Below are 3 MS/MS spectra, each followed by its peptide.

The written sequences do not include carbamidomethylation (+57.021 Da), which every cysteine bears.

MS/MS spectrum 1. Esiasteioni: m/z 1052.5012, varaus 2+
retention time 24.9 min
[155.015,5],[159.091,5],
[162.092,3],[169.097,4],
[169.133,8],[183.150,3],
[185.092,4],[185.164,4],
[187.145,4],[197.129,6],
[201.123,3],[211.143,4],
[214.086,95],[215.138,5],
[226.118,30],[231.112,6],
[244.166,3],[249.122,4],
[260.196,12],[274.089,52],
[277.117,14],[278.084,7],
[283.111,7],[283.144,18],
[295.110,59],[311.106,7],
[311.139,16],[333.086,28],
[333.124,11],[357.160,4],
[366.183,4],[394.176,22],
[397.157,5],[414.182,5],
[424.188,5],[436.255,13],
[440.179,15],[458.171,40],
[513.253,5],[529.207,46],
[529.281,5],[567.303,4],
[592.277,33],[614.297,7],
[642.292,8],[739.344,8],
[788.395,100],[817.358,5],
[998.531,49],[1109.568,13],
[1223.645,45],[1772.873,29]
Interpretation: FM[+15.9949]YFEFPQPLPVCGDIK
Confidence: high
Error: +1.6 ppm | Intensity explained: 57% | Bond coverage: 7 of 16 | Protein match: Phosphatidylinositol 3,4,5-trisphosphate 3-phosphatase and dual-specificity protein phosphatase PTEN (PTEN, P60484)
Assignments: 231.112 (b2-64) | 260.196 (y2) | 295.110 (b2) | 333.086 (CGD internal) | 357.160 (PVC internal) | 394.176 (b3-64) | 414.182 (PVCG internal) | 424.188 (FEF internal) | 436.255 (PQPL internal) | 440.179 (YFE internal) | 458.171 (b3) | 529.207 (PVCGD internal) | 592.277 (y5) | 642.292 (PVCGDI internal) | 788.395 (y7) | 817.358 (b6-64) | 998.531 (y9) | 1109.568 (y10-17) | 1223.645 (y11)

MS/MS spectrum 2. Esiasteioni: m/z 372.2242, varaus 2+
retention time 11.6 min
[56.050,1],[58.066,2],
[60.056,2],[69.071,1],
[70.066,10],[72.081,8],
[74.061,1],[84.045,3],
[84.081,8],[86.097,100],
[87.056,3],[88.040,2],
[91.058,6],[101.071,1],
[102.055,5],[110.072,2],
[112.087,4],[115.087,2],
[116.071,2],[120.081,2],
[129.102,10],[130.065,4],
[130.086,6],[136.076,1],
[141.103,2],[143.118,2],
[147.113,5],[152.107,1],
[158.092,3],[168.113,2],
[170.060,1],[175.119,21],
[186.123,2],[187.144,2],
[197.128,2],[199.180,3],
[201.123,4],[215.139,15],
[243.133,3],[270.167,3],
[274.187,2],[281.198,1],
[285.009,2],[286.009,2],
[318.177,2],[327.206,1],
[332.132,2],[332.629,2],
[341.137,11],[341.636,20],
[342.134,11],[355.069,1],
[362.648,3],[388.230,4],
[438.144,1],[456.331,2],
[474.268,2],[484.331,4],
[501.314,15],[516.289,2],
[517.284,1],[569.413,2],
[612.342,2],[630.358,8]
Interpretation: IELGGVR
Confidence: high
Error: +0.1 ppm | Intensity explained: 53% | Bond coverage: 5 of 6 | Protein match: Dynein axonemal heavy chain 17 (DNAH17, Q9UFH2)
Assignments: 72.081 (immonium V) | 84.045 (immonium E-18) | 86.097 (immonium L/I) | 102.055 (immonium E) | 112.087 (immonium R-17) | 158.092 (y1-17) | 175.119 (y1) | 215.139 (a2) | 243.133 (b2) | 274.187 (y2) | 388.230 (y4) | 501.314 (y5) | 612.342 (y6-18) | 630.358 (y6)

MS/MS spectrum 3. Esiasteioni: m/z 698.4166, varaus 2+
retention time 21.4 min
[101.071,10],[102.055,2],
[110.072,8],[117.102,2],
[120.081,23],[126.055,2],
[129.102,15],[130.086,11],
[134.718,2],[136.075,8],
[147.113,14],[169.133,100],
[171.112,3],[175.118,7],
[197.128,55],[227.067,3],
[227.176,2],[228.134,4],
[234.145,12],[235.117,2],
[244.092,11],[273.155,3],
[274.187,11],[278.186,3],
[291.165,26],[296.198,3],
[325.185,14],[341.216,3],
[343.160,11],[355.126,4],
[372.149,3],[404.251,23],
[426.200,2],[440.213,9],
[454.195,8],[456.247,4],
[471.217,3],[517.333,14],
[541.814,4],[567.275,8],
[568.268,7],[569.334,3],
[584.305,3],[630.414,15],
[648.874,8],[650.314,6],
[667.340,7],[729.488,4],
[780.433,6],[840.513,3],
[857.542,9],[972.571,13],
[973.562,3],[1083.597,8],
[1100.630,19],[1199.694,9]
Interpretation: VPVQDQVLLLGSK
Confidence: very high
Error: +3.8 ppm | Intensity explained: 81% | Bond coverage: 12 of 12 | Protein match: Ubiquitin D (UBD, O15205)
Assignments: 101.071 (immonium Q) | 129.102 (y1-18) | 130.086 (y1-17) | 147.113 (y1) | 169.133 (a2) | 171.112 (LG internal) | 197.128 (b2) | 227.176 (LL internal) | 228.134 (VQ internal) | 234.145 (y2) | 244.092 (QD internal) | 273.155 (y3-18) | 278.186 (b3-18) | 291.165 (y3) | 296.198 (b3) | 325.185 (PVQ internal) | 341.216 (QVL internal) | 343.160 (VQD internal) | 372.149 (QDQ internal) | 404.251 (y4) | 440.213 (PVQD internal) | 456.247 (DQVL internal) | 471.217 (VQDQ internal) | 517.333 (y5) | 541.814 (y10-18^2) | 568.268 (PVQDQ internal) | 630.414 (y6) | 648.874 (y12^2) | 650.314 (b6-17) | 667.340 (b6) | 729.488 (y7) | 840.513 (y8-17) | 857.542 (y8) | 972.571 (y9) | 1083.597 (y10-17) | 1100.630 (y10) | 1199.694 (y11)

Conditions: Sample species: Homo sapiens. Enzyme used for proteolysis: trypsin. Spectra from Q Exactive, fragmentation method HCD.